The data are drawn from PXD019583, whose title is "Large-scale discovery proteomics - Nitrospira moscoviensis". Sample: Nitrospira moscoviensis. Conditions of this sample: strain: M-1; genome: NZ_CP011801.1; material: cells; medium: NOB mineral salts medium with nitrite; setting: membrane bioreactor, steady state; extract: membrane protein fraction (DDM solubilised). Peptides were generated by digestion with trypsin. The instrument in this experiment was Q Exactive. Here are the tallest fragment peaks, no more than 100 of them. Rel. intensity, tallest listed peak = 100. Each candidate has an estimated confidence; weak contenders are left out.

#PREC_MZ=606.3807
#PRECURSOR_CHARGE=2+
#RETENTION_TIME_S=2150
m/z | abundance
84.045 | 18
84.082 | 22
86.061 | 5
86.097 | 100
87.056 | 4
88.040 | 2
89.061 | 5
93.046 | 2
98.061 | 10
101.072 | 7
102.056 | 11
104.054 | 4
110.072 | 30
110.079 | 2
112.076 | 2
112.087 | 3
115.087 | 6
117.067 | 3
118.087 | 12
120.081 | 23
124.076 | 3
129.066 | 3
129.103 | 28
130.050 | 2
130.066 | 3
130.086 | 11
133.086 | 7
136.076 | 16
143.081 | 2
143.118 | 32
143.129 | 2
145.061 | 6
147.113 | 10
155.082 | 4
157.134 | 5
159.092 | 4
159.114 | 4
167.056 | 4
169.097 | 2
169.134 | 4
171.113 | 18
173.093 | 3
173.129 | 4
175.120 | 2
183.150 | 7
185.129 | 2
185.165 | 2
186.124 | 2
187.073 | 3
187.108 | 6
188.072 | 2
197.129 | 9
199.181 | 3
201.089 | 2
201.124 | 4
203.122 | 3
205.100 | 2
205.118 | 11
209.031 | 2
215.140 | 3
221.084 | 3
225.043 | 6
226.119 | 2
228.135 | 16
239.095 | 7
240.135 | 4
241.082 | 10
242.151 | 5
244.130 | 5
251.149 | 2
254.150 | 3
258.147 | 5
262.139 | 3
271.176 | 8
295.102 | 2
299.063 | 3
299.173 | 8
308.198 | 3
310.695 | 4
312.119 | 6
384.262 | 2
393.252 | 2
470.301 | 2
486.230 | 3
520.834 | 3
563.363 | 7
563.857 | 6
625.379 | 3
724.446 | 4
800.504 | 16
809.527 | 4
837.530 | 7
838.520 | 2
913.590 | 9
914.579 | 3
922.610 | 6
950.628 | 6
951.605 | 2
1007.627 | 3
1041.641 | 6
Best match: GLGAIGRVLLGSV - secure, 99%
PTMs: none | Elemental formula: C54H98N16O15 | Theoretical neutral mass: 1210.7398 Da | Mass error: +5.8 ppm | Bond coverage: 10 of 12 | From protein: Putative Universal stress protein UspA (NITMOv2_3819, A0A0K2GH77) | Protein positions: 257-269 | Species: Nitrospira moscoviensis | Specificity: one end was not made by the enzyme | Stretches of unproven order: G1-L2, G6-R7
Ion assignments: {"imm(L/I)": 86.10, "imm(R-NH3)": 112.09, "y_1": 118.09, "a_2": 143.12, "b_2": 171.11, "y_2-H2O": 187.11, "y_2": 205.12, "b_3": 228.14, "internal LGS-H2O": 240.14, "internal LGA": 242.15, "y_3-H2O": 244.13, "internal LGS": 258.15, "y_3": 262.14, "a_4": 271.18, "b_4": 299.17, "y_5-H2O": 470.30, "b_7": 625.38, "b_8": 724.45, "y_8": 800.50, "b_9": 837.53, "y_9": 913.59, "b_10": 950.63, "b_11": 1007.63, "y_11": 1041.64}